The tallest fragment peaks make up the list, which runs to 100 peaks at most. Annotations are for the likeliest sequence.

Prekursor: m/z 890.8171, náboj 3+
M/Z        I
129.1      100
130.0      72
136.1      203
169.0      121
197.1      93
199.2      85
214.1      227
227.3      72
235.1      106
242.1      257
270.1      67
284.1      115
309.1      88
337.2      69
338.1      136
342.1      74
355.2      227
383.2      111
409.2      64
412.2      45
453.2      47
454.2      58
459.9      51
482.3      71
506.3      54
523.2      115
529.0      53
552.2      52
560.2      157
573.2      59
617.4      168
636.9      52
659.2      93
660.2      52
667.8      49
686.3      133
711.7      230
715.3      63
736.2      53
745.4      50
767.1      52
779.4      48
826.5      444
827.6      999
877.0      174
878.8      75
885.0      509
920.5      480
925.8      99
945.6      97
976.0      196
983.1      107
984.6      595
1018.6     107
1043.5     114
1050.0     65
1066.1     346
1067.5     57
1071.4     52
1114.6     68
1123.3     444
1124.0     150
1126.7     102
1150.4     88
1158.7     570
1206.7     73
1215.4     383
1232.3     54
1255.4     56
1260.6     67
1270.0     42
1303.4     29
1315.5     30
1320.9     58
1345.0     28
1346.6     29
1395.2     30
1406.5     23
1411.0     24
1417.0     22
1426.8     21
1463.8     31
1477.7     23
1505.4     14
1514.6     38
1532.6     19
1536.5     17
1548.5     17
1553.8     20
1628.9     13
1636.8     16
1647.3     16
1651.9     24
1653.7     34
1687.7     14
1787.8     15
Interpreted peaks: 136.1 (imm Y) | 214.1 (a2) | 242.1 (b2) | 309.1 (y5 2+) | 337.2 (b3-H2O) | 338.1 (b3-NH3) | 355.2 (b3) | 409.2 (b4-NH3) | 523.2 (b5-NH3) | 617.4 (y5) | 686.3 (b6-NH3) | 715.3 (y6-NH3) | 827.6 (y15 2+) | 877.0 (y16 2+) | 885.0 (precursor-H2O 3+) | 920.5 (y17 2+ or b17 2+) | 976.0 (y18-NH3 2+ or y18-H2O 2+) | 984.6 (y18 2+) | 1018.6 (b19-H2O 2+) | 1066.1 (y19 2+) | 1114.6 (b10) | 1123.3 (y20 2+) | 1158.7 (y21 2+) | 1215.4 (y22 2+) | 1653.7 (y15)
Proposed peptide: QLLANYQSVPNNLISAIVDANRTR
Match confidence: weak, 50%
Competing matches: QLLANYQSVPNNIISAIVDANRTR, weak, 50%
The I/L forms fit the peaks equally well.
Neutral mass: 2669.429 Da

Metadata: Proteolysis was carried out with trypsin. The spectra come from Orbitrap Fusion, and fragmentation was by HCD. The fragment scans are low resolution (about ±0.5 m/z).